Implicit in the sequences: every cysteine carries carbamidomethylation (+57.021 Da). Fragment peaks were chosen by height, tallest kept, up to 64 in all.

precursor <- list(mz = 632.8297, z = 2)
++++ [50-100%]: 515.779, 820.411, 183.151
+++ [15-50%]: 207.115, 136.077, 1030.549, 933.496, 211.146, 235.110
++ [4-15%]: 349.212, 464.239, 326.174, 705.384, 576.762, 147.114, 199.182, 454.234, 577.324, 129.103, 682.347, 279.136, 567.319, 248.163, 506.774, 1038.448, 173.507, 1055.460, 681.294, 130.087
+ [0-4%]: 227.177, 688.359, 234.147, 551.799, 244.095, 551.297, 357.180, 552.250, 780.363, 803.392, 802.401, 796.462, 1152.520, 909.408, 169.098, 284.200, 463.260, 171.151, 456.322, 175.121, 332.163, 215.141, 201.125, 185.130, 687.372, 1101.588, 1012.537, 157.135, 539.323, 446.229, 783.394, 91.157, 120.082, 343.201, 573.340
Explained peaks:
- y(1), 147.114
- y(2), 248.163
- y(3), 349.212
- y(4), 464.239
- y(5), 577.324
- y(6), 705.384
- y(7), 820.411
- y(8), 933.496
- y(9), 1030.549
- y(9)(2+), 515.779
- y(10), 1101.588
- y(10)(2+), 551.297
- b(2), 235.110
- b(3), 332.163
- y(1)-H2O, 129.103
- y(1)-NH3, 130.087
- y(4)-H2O, 446.229
- y(6)-H2O, 687.372
- y(6)-NH3, 688.359
- y(7)-H2O, 802.401
- y(7)-NH3, 803.392
- y(9)-H2O, 1012.537
- y(9)-H2O(2+), 506.774
- a(2), 207.115
- internal-AP, 169.098
- internal-PI-CO, 183.151
- internal-PI, 211.146
- internal-DQ, 244.095
- internal-PID, 326.174
- internal-IDQ, 357.180
- internal-PIDQ, 454.234
- internal-PIDQI, 567.319
- internal-PIDQID, 682.347
- imm(Y), 136.077
- y(10)(2+)+i, 551.799
Possible identities:
1) YAPIDQIDTTK - confident
Monoisotopic mass: 1263.6347 Da | Matched intensity: 86% | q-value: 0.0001 | Protein: Sulfate adenylyltransferase (MET3, P08536)

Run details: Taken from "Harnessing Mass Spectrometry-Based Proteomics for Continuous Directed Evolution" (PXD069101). Sample organism: Saccharomyces cerevisiae. Sample details: method: nano C18 LC, Orbitrap Fusion DDA, label-free. The peptides result from digestion with trypsin. Fragmentation | HCD.